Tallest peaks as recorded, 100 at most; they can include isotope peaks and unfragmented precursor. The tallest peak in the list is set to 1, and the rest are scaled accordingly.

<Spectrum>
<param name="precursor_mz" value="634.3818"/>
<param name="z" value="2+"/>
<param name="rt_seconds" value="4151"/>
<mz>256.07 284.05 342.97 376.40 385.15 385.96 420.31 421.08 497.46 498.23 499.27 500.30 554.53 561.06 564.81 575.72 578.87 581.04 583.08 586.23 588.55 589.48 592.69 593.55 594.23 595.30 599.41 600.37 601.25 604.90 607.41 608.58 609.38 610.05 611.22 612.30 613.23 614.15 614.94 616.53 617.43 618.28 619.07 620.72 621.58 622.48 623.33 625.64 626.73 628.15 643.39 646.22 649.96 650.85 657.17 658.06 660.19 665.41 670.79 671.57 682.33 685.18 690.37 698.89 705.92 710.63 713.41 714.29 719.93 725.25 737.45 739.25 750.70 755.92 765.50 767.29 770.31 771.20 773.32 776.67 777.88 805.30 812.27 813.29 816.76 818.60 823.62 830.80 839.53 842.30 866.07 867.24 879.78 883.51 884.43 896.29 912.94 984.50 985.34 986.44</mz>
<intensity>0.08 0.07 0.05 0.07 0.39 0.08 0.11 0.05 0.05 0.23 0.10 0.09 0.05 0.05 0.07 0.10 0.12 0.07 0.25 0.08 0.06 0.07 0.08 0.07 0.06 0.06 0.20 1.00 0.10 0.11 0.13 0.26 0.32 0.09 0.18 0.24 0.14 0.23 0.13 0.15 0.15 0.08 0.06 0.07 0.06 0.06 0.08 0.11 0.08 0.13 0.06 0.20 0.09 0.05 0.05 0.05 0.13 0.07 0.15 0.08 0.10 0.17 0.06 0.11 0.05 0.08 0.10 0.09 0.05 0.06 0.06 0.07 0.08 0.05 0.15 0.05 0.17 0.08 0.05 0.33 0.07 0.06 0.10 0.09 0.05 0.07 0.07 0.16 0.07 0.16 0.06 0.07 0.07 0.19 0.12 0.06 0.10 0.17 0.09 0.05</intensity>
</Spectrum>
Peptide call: [Carbamidomethyl]-LIGNMALLPLR [0.20]; else [Carbamidomethyl]-LIGNMALLPIR [0.20]
Labelled peaks for the leading candidate: 385.15: y3 | 498.23: y4 | 883.51: b8 | 611.22: y5 | 984.50: y9 | 770.31: b7 | 884.43: b8 M+1 | 499.27: y4 M+1 | 682.33: y6 | 985.34: y9 M+1 | 771.20: b7 M+1 | 586.23: b5 | 256.07: a2 | 385.96: y3 M+1 | 284.05: b2 | 665.41: y6-NH3 | 657.17: b6

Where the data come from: The enzyme used for digestion was trypsin. The fragmentation method was CID. Low-resolution MS/MS; allow 0.5 m/z on fragment masses.